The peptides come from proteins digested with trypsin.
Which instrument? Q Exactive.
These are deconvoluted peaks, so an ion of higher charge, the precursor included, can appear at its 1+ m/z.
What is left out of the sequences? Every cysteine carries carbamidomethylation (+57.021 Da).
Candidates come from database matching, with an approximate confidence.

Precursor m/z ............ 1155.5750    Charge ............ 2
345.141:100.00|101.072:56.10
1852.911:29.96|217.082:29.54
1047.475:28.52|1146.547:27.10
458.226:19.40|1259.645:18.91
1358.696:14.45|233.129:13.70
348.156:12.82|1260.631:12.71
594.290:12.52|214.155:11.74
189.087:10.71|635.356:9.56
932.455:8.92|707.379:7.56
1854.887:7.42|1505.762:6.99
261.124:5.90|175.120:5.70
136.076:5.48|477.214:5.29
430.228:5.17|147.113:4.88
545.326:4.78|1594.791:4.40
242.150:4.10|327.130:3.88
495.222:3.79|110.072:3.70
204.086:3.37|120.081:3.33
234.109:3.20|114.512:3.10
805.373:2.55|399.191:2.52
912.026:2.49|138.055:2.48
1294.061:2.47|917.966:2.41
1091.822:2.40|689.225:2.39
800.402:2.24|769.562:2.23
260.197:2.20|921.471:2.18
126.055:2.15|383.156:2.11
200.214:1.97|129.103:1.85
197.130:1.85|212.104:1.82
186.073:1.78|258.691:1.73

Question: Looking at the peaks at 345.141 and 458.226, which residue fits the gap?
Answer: Gap: 113.085 | Match: leucine or isoleucine (L/I) | Residue mass: 113.084

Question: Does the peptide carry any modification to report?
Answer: No, none to report.

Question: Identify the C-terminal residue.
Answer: Lysine (K).

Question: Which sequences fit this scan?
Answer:
1. SEQLPYSFVLVDEEEGEVLK | confident, 99%

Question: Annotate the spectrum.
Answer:
- 101.072: Imm-Q
- 120.081: Imm-F
- 129.103: y1-H2O
- 136.076: Imm-Y
- 147.113: y1
- 189.087: a2
- 214.155: int QL-CO
- 217.082: b2
- 233.129: int PY-CO
- 242.150: int QL
- 260.197: y2
- 261.124: int PY
- 327.130: b3-H2O
- 345.141: b3
- 348.156: int PYS
- 430.228: a4
- 458.226: b4
- 495.222: int PYSF
- 545.326: y5
- 594.290: int PYSFV
- 707.379: int PYSFVL
- 805.373: b7
- 917.966: y16-H2O^2+
- 932.455: y8
- 1047.475: y9
- 1146.547: y10
- 1259.645: y11
- 1358.696: y12
- 1505.762: y13
- 1852.911: y16

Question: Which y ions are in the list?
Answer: y1, y2, y5, y8, y9, y10, y11, y12, y13 and y16.

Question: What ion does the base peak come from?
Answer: For m/z 345.141, the assignment is b3: the first 3 residues (SEQ), charge 1+.

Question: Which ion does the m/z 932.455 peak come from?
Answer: Ion: y8. m/z: 932.455. Corresponds to the last 8 residues (EEEGEVLK), charge 1+.

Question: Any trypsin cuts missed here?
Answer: None were missed.